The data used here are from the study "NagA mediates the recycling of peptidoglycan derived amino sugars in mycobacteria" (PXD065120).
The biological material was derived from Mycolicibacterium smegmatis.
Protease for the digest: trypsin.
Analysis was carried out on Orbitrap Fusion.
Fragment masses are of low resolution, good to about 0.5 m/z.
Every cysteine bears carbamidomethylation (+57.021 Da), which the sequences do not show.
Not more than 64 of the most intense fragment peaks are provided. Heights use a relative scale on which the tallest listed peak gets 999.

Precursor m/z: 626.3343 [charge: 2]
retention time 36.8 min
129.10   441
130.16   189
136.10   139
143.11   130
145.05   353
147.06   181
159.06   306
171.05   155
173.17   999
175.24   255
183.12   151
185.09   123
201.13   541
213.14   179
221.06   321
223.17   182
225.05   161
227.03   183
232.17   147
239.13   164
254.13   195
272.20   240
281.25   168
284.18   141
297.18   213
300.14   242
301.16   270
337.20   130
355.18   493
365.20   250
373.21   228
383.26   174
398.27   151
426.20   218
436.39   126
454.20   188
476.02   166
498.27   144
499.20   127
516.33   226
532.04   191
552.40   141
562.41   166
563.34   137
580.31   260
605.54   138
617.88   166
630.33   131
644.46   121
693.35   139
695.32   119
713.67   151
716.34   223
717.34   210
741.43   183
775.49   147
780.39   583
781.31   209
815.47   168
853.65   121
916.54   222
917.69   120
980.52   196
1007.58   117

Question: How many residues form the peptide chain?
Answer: It has 13 residues.

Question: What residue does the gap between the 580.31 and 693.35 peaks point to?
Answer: It works out to 113.04, which fits leucine or isoleucine (L/I) (residue mass 113.08).

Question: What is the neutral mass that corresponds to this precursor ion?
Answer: 1250.654 Da, from (m/z − 1.00728) × 2.

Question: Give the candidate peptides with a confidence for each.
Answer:
  TAVTVSLGSAM(+15.99)AK 99%

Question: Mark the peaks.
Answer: 147.06 (y1), 365.20 (y3), 580.31 (y6), 693.35 (y7), 780.39 (y8), 980.52 (y10), 173.17 (b2), 272.20 (b3), 373.21 (b4), 129.10 (y1-18), 201.13 (y2-17), 254.13 (b3-18), 355.18 (b4-18), 454.20 (b5-18), 145.05 (a2), 781.31 (y8 isotope)